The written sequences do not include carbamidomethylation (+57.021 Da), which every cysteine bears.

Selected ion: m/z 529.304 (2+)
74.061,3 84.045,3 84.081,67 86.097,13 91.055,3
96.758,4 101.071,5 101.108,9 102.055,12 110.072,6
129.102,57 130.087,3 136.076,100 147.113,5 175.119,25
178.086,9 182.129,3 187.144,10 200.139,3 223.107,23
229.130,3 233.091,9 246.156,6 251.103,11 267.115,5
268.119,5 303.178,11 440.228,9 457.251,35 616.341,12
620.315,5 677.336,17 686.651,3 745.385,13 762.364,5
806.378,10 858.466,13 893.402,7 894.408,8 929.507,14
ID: KALEAIEQR (confident)
Mods: none | Formula: C45H80N14O15 | Calculated monoisotopic mass: 1056.5928 Da | Protein: Syntaxin 1.4 (TRIADDRAFT_66402, B3RZQ2) | Location: 192-200 | Measured neutral mass: 1056.593 Da | Stretches of unproven order: A5-E7
Assigned peaks: Imm-E-18 at 84.045; Imm-K-17 at 84.081; Imm-L/I at 86.097; Imm-Q at 101.071; a_1 at 101.108; Imm-E at 102.055; y_1 at 175.119; b_2-18 at 182.129; b_2 at 200.139; y_2 at 303.178; y_5 at 616.341; y_6 at 745.385; y_7 at 858.466; y_8 at 929.507
Probable co-eluting peptide: YSEGYPGQR, charge 2, m/z 528.74; its peaks: b_2 at 251.103; y_4 at 457.251; y_5 at 620.315; y_6 at 677.336; y_7 at 806.378

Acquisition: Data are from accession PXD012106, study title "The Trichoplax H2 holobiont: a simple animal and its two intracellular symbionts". Sample: Trichoplax sp. H2. Sample conditions: material: whole animals. The proteins were cleaved with trypsin. Fragmentation was carried out by HCD, with Q Exactive as the instrument.